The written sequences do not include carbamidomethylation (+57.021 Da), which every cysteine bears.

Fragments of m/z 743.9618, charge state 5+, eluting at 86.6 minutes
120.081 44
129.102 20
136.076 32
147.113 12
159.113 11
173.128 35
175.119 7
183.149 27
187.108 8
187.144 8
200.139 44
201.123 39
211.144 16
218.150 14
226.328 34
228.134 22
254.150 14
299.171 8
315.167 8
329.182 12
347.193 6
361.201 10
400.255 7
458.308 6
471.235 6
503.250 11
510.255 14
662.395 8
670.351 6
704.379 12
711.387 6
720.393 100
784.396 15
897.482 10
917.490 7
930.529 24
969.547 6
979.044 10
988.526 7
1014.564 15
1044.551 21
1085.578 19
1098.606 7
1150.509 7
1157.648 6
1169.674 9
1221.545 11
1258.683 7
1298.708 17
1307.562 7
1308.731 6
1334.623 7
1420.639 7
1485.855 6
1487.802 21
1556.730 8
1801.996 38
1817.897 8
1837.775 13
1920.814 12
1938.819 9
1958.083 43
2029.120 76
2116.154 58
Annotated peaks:
m/z 147.113: y1
m/z 670.351: y6
m/z 784.396: y7
m/z 897.482: y8
m/z 1044.551: y9
m/z 1157.648: y10
m/z 1258.683: y11
m/z 471.235: b4
m/z 1307.562: b11
m/z 1420.639: b12
m/z 1837.775: b16
m/z 1938.819: b17
m/z 129.102: y1-18
m/z 1920.814: b17-18
m/z 120.081: immonium F
m/z 136.076: immonium Y
Best hit: VFSHPQDCAQHLMNGDTLSGVYTIFLNGELSHK [90%]
Modifications: only the fixed ones
Formula: C163H247N45O51S2
Matched intensity: 20%
Bond coverage: 12 of 32
Protein match: Tenascin-R (Tnr, Q05546)
Residues: 1129-1161
Species: Rattus norvegicus
Residues whose order the peaks leave open: V1-H4, P5-H11, M13-D16, L18-Y22, G28-H32

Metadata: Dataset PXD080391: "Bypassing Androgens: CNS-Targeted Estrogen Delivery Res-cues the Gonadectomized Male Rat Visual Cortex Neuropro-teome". This one is from Rattus norvegicus. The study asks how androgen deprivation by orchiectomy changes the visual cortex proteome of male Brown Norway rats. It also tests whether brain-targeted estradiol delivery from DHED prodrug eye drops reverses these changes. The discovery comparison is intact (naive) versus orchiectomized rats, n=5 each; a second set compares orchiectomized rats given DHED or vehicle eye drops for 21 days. Digest: trypsin. Instrument of acquisition: Orbitrap Exploris 480.